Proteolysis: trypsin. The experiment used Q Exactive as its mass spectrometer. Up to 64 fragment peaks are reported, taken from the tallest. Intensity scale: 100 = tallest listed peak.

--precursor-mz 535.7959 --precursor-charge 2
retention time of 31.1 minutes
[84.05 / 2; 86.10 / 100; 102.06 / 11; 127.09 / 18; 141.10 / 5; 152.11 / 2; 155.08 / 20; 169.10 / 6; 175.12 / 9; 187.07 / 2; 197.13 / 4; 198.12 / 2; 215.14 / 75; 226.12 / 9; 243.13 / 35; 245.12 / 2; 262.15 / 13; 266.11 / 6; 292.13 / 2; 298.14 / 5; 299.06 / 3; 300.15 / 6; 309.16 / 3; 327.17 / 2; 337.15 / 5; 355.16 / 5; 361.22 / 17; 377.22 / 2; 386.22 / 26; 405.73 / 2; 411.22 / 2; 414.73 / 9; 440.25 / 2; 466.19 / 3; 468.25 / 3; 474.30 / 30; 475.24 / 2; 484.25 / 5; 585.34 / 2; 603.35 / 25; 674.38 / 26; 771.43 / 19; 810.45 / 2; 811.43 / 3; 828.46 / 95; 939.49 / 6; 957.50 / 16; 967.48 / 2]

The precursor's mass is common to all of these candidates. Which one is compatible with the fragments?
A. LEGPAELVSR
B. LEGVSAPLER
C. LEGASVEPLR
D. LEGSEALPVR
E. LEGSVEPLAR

A = LEGPAELVSR. A count of matched b and y ions gives 14 for A, 9 for B, 8 for C, 8 for D and 9 for E.

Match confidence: 99%
Ion assignments: 86.10 is immonium L/I, 828.46 is y8, 215.14 is a2, 243.13 is b2, 474.30 is y4, 386.22 is y7 2+, 674.38 is y6, 603.35 is y5, 155.08 is int(GP), 771.43 is y7, 127.09 is int(GP-CO), 361.22 is y3, 957.50 is y9, 262.15 is y2, 102.06 is immonium E, 414.73 is y8 2+, 226.12 is int(GPA), 175.12 is y1, 300.15 is b3, 169.10 is int(PA), 939.49 is y9-H2O, 298.14 is int(PAE), 355.16 is int(EGPA), 141.10 is int(PA-CO), 811.43 is y8-NH3, 468.25 is b5, 245.12 is y2-NH3, 585.34 is y5-H2O, 377.22 is y7-H2O 2+, 440.25 is a5, 187.07 is int(EG), 810.45 is y8-H2O, 405.73 is y8-H2O 2+, 411.22 is int(PAEL), 84.05 is immonium E-H2O